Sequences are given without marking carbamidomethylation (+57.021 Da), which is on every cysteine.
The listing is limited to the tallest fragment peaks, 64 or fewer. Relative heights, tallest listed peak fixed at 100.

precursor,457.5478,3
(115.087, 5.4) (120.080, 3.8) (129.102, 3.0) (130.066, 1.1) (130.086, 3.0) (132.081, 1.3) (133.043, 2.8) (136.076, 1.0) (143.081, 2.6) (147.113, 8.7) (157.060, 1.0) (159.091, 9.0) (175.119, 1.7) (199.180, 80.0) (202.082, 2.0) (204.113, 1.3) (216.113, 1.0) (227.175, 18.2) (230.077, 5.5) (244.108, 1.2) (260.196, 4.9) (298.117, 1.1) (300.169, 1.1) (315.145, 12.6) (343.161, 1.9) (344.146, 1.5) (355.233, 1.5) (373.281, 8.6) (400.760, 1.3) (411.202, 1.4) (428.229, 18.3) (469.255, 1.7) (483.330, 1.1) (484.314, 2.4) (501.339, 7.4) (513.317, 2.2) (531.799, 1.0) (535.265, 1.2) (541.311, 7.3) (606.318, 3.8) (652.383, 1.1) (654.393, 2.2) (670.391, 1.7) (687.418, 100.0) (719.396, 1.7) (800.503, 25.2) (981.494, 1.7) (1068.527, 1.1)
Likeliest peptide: AACSDFLHFFR - strong
Chemical formula: C63H87N17O16S
Precursor mass error: -1.6 ppm
Intensity explained: 7%
Backbone bonds with an ion: 7 of 10
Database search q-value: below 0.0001
Peak labels: 175.119 is y1, 469.255 is y3, 606.318 is y4, 719.396 is y5, 981.494 is y7, 1068.527 is y8, 143.081 is b2, 115.087 is a2, 120.080 is immonium F, 133.043 is immonium C(cam)

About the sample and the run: The digesting enzyme was trypsin. Fragmentation by HCD; spectra measured on Orbitrap Exploris 480.